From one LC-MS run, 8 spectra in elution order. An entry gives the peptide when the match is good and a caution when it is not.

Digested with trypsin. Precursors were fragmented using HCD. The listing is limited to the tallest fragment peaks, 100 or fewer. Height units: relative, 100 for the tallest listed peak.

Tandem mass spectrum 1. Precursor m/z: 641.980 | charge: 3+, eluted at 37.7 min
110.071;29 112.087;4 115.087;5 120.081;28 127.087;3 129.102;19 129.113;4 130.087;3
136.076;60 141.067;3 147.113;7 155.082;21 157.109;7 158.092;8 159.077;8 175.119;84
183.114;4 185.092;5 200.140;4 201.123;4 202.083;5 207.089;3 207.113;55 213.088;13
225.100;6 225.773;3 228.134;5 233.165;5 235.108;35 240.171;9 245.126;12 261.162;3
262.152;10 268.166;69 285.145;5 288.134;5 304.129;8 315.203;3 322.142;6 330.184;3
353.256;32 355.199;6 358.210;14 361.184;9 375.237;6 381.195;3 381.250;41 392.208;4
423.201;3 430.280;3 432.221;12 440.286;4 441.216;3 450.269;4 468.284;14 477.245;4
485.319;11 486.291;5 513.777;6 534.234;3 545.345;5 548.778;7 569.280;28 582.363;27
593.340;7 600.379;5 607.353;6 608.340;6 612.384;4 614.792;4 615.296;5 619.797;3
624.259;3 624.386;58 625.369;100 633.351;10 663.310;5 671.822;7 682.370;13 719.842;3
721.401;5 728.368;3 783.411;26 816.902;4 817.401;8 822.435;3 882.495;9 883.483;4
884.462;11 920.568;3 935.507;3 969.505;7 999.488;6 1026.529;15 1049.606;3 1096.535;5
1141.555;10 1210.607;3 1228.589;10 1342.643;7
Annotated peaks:
175.12	y1 +R
361.18	y3 +GE
432.22	y4 +A
569.28	y5 +H
285.15	y5^2
682.37	y6 +I
783.41	y7 +T
392.21	y7^2
882.50	y8 +V
969.51	y9 +S
1026.53	y10 +G
513.78	y10^2
1141.56	y11 +D
1228.59	y12 +S
614.79	y12^2
1342.64	y13 +N
671.82	y13^2
728.37	y14^2 +L
235.11	b2 +YA
322.14	b3 +S
157.11	y1-18
158.09	y1-17
663.31	y13-17^2
719.84	y14-17^2
304.13	b3-18
207.11	a2
141.07	internal-AS-18
159.08	internal-AS
183.11	internal-VT-18
200.14	internal-LN-28
201.12	internal-VT
202.08	internal-NS
228.13	internal-LN
233.17	internal-FL-28
261.16	internal-FL
110.07	immonium H
112.09	immonium R-17
120.08	immonium F
129.11	immonium R
136.08	immonium Y
615.30	y12^2 M+1
Best hit: YASFLNSDGSVTIHAGER
Certainty: likely, 75%
Alternative assignments: anything else (unlikely, 25%)

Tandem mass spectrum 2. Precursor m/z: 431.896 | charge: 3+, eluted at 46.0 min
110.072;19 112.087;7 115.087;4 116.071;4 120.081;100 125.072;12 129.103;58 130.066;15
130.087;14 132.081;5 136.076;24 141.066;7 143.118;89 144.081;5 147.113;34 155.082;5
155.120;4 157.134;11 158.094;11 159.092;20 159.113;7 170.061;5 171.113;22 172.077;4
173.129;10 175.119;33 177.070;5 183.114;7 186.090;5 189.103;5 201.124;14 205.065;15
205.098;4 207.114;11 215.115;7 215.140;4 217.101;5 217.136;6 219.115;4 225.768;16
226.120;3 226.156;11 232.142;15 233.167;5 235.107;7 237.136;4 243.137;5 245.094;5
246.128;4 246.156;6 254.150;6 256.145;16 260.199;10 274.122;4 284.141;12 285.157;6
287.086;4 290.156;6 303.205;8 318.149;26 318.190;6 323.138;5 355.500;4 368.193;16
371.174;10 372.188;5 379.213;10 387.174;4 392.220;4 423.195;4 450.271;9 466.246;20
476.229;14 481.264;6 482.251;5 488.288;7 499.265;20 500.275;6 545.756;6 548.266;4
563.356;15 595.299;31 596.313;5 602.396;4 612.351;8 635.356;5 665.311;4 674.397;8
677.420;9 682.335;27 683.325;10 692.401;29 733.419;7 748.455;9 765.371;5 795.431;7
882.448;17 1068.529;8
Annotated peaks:
175.12	y1 +R
232.14	y2 +G
379.21	y3 +F
466.25	y4 +S
682.34	y6 +S(-18.01)F
882.45	y8 +SL
1068.53	y9 +W
226.16	b2 +KP
499.27	b4 +WS
612.35	b5 +L
158.09	y1-17
215.12	y2-17
595.30	y5-18
665.31	y6-17
481.26	b4-18
371.17	internal-PWS
112.09	immonium R-17
120.08	immonium F
159.09	immonium W
Best hit: KPWSLS(-18.01)FSFGR
Certainty: unlikely, 35%
Alternative assignments: KPWSLSFS(-18.01)FGR (unlikely, 30%); anything else (unlikely, 35%)
Positional isomers that this scan does not fully resolve.

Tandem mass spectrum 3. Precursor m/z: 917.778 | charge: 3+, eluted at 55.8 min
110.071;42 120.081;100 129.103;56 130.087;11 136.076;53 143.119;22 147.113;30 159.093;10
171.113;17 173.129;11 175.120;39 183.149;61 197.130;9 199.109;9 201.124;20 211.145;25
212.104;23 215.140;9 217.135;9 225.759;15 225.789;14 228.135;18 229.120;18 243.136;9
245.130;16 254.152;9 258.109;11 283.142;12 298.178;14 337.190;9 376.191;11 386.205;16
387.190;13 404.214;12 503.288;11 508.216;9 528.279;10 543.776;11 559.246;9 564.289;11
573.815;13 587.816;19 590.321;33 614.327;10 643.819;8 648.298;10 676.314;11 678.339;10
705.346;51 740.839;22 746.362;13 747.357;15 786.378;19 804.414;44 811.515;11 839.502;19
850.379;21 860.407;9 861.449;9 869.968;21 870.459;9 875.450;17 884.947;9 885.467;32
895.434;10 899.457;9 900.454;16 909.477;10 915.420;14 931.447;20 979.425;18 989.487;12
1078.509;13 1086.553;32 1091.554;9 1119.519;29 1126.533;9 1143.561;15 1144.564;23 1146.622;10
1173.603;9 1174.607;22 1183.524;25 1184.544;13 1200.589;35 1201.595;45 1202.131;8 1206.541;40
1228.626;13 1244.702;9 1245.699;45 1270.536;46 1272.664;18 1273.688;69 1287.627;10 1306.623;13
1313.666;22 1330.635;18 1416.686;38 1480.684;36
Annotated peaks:
147.11	y1 +K
404.21	y3 +QE
503.29	y4 +V
590.32	y5 +S
705.35	y6 +D
804.41	y7 +V
875.45	y8 +A
989.49	y9 +N
1086.55	y10 +P
543.78	y10^2
1143.56	y11 +G
1200.59	y12 +G
171.11	b2 +AV
228.14	b3 +G
746.36	b9
931.45	b11 +GQ
1078.51	b12 +F
1306.62	b14 +LD
129.10	y1-18
130.09	y1-17
386.21	y3-18
387.19	y3-17
243.14	y4-18^2
1126.53	y11-17
900.45	y17-18^2
1330.64	y27-17^2
143.12	a2
212.10	internal-GGP
283.14	internal-PNA
376.19	internal-FLD
120.08	immonium F
1144.56	y11 M+1
1201.60	y12 M+1
Best hit: AVGSTGMAAGQFLDLEGGPNAVDSVQEK picked at isotope +3
Certainty: confident, 98%

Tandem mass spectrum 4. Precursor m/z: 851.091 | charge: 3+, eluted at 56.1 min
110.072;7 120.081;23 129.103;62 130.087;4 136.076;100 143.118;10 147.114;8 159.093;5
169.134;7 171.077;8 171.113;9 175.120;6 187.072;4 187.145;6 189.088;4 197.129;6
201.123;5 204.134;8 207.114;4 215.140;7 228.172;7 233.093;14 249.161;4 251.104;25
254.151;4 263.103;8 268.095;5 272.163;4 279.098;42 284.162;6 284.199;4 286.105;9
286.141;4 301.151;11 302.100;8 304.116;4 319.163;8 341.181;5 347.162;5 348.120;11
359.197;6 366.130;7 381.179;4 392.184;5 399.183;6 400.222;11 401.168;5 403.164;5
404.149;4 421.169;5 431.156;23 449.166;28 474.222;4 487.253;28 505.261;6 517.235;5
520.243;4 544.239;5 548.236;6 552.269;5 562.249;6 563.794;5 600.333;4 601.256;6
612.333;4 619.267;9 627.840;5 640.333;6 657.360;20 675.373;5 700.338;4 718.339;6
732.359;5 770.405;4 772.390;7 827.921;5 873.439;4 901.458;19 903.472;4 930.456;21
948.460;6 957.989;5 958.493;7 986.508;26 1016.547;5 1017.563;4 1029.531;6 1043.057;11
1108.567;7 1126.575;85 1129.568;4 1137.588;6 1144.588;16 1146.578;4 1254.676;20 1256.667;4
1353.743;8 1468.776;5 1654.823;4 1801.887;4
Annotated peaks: -
Best hit: unknown

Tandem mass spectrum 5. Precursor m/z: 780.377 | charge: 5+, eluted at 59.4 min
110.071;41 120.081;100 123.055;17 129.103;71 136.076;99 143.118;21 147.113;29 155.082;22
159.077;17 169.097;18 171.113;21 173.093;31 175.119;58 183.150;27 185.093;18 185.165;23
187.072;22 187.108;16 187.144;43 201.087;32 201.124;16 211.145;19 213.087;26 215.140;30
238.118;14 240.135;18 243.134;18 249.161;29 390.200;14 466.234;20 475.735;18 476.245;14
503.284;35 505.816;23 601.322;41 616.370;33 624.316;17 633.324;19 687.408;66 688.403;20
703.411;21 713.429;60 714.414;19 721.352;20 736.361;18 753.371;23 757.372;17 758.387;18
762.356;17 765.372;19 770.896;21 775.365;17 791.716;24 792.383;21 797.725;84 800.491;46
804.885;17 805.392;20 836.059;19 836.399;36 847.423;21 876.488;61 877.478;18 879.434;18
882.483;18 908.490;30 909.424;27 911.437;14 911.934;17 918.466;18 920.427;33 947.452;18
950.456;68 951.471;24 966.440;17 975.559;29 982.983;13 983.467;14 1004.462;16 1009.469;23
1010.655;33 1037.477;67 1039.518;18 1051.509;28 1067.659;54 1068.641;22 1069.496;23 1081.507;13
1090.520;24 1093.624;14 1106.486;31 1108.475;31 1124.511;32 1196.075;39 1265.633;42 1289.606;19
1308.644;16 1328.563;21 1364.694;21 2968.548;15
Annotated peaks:
175.12	y1 +R
476.25	y4 +VSD
950.46	y8
475.74	y8^2
1308.64	y11 +TEK
736.36	y12^2 +Y
804.89	y13^2 +H
1039.52	y17^2
765.37	y19^3 +DT
1196.08	y20^2 +P
797.73	y20^3
836.06	y21^3 +D
187.11	b2 +VS
1108.48	b11
1081.51	y18-17^2
169.10	b2-18
240.14	b3-18
110.07	immonium H
120.08	immonium F
136.08	immonium Y
805.39	y13^2 M+1
836.40	y21^3 M+1
Best hit: VSAETASEFGELVADPDTNELLHYTEKPETFVSDR picked at isotope +1
Certainty: probable, 90%

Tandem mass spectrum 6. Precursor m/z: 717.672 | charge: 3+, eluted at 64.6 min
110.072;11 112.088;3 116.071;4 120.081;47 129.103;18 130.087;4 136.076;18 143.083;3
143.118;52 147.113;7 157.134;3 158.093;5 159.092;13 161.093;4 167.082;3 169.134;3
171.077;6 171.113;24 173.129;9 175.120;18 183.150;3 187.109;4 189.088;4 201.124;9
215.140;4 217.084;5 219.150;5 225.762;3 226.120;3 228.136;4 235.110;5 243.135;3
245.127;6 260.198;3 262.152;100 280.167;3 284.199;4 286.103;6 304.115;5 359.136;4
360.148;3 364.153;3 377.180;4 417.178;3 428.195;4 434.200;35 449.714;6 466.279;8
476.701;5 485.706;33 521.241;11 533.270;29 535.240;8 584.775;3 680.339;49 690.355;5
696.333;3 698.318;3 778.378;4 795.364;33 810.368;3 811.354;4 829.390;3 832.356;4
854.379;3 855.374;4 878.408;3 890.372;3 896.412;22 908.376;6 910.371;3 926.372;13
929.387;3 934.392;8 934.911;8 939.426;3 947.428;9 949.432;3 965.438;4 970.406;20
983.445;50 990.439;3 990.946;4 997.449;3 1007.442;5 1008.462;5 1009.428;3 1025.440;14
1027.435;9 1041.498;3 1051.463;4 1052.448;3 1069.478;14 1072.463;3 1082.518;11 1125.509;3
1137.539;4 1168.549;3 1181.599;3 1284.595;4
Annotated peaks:
175.12	y1 +R
262.15	y2 +S
377.18	y3 +D
434.20	y4 +G
533.27	y5 +V
680.34	y6 +F
795.36	y7 +D
896.41	y8 +T
983.45	y9 +S
1082.52	y10 +V
1181.60	y11 +V
832.36	y15^2
934.39	y17^2 +GF
990.95	y18^2 +L
171.11	b2 +GI
284.20	b3 +L
855.37	b8
970.41	b9 +D
1069.48	b10 +V
1168.55	b11 +V
158.09	y1-17
245.13	y2-17
360.15	y3-17
417.18	y4-17
878.41	y8-18
965.44	y9-18
1051.46	b10-18
143.12	a2
161.09	internal-ST-28
171.08	internal-ST-18
187.11	internal-VS
189.09	internal-ST
217.08	internal-TD
286.10	internal-STD-18
304.12	internal-STD
364.15	internal-TDF
112.09	immonium R-17
120.08	immonium F
Best hit: GILGFTEDDVVSTDFVGDSR with a sodium ion in place of a proton (+21.982 Da); the site is not settled
Certainty: probable, 90%

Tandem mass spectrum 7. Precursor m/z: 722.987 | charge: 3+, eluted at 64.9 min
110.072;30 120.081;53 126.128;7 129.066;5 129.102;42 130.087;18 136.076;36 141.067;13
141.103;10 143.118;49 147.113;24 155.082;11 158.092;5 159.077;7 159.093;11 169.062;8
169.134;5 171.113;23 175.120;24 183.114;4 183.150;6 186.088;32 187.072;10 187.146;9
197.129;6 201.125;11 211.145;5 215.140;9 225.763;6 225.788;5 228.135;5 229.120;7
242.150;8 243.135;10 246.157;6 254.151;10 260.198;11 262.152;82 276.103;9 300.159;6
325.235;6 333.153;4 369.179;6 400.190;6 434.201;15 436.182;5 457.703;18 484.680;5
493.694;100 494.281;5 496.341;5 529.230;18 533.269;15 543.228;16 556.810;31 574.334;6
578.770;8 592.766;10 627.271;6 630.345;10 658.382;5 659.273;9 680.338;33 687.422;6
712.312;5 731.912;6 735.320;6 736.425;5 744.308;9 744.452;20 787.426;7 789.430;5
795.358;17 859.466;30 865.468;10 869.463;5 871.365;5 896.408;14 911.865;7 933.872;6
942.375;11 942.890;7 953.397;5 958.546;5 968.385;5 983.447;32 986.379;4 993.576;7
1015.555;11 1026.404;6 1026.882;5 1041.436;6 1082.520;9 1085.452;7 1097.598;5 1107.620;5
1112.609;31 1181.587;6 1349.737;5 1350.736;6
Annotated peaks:
175.12	y1 +R
262.15	y2 +S
434.20	y4 +GD
533.27	y5 +V
680.34	y6 +F
795.36	y7 +D
896.41	y8 +T
983.45	y9 +S
1082.52	y10 +V
1181.59	y11 +V
942.38	y17^2
171.11	b2 +GI
871.37	b8
986.38	b9 +D
1085.45	b10 +V
158.09	y1-17
933.87	y17-17^2
143.12	a2
120.08	immonium F
Best hit: GILGFTEDDVVSTDFVGDSR + a calcium ion in place of two protons (+37.947 Da) (site open)
Certainty: probable, 90%

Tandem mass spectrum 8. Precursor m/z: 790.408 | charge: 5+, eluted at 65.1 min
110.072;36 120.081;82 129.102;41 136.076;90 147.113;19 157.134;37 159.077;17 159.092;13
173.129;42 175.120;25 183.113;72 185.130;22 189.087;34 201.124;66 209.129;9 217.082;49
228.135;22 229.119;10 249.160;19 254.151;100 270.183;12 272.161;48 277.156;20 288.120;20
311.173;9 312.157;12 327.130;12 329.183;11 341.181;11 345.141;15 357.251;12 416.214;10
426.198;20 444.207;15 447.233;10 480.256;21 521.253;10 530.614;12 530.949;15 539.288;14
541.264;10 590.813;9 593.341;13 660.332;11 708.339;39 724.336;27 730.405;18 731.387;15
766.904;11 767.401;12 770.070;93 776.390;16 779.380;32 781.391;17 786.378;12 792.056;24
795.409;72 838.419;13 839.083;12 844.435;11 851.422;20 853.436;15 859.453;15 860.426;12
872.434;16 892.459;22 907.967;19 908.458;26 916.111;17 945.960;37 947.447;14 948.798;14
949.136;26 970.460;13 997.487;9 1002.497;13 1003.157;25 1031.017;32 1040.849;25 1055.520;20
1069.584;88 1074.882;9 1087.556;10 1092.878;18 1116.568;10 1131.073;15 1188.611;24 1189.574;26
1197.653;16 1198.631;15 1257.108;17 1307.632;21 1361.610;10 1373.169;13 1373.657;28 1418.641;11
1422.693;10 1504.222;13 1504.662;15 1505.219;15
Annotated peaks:
175.12	y1 +R
480.26	y4 +ASF
593.34	y5 +L
730.41	y6 +H
859.45	y7 +E
1069.58	y9 +PI
1197.65	y10 +Q
766.90	y13^2 +PTH
795.41	y14^2 +G
530.61	y14^3
945.96	y17^2 +GED
1002.50	y18^2 +L
1031.02	y19^2 +G
1087.56	y20^2 +I
1131.07	y21^2 +S
1373.17	y25^2
1422.69	y26^2 +V
948.80	y26^3
1504.22	y27^2 +Y
1003.16	y27^3
1040.85	y28^3 +I
1092.88	y30^3 +GV
1116.57	y31^3 +A
1188.61	y33^3 +SE
201.12	b2 +IS
272.16	b3 +A
844.44	b16^2
1307.63	b26^2
590.81	y10-17^2
908.46	y16-18^2
183.11	b2-18
254.15	b3-18
173.13	a2
157.13	internal-AL-28
159.08	internal-SA
185.13	internal-AL
189.09	internal-SE-28
217.08	internal-SE
228.14	internal-AGV
249.16	internal-IY-28
270.18	internal-GVI
277.16	internal-IY
288.12	internal-SEA
345.14	internal-SEAG
110.07	immonium H
120.08	immonium F
136.08	immonium Y
530.95	y14^3 M+1
767.40	y13^2 M+1
949.14	y26^3 M+1
Best hit: ISALSEAGVIYVM(+15.99)THVSIGLGEDGPTHQPIEHLASFR
Certainty: likely, 70%
Alternative assignments: anything else (unlikely, 30%)